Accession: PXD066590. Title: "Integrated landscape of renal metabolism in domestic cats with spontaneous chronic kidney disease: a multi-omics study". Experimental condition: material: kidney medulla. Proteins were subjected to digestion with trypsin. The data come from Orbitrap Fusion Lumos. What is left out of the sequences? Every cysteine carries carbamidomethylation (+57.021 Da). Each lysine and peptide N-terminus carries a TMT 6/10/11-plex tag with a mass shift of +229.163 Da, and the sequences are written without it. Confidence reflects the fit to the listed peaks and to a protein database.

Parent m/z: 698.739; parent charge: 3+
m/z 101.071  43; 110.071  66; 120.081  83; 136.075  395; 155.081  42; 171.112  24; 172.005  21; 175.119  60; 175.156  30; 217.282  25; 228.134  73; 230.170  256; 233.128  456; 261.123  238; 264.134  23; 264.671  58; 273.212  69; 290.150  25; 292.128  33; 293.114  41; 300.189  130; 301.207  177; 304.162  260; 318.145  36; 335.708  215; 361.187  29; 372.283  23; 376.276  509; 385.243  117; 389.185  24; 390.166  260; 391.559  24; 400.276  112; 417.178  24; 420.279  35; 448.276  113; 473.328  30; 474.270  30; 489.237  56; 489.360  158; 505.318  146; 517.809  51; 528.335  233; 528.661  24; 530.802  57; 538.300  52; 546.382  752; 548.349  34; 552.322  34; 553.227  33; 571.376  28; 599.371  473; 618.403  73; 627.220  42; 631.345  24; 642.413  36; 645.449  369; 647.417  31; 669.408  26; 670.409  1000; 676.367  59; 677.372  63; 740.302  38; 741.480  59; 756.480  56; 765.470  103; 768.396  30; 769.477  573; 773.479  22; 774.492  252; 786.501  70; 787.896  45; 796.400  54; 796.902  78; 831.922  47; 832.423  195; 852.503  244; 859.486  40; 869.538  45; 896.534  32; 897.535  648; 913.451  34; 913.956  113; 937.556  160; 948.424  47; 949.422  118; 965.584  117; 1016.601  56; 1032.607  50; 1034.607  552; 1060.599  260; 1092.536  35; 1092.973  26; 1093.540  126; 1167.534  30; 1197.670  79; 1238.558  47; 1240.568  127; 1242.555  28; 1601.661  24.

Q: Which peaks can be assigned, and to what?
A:
ion	m/z
immonium Q	101.07
immonium Y	136.08
int. AV	171.11
int. VQ	228.13
tag ion	230.17
int. YP-CO	233.13
int. YP	261.12
int. QY-CO	264.13
a1	273.21
int. QY	292.13
int. YE	293.11
b1	301.21
a2	372.28
y1	376.28
int. QYP	389.19
int. PYE	390.17
b2	400.28
int. PYEV	489.24
y2	489.36
y7^2	517.81
b3	528.34
y3	546.38
int. YPYE	553.23
a4	571.38
b4	599.37
a5	642.41
y4	645.45
b5	670.41
a6	741.48
y5-H2O	756.48
b6	769.48
y5	774.49
a7	869.54
b7	897.54
y6	937.56
y7-H2O	1016.60
a8	1032.61
y7	1034.61
b8	1060.60
y8	1197.67

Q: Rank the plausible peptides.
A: AVQAAVQYPYEVGIK
Chance of being right: 99%
Could also be: none in contention

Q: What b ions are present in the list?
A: b1, b2, b3, b4, b5, b6, b7 and b8.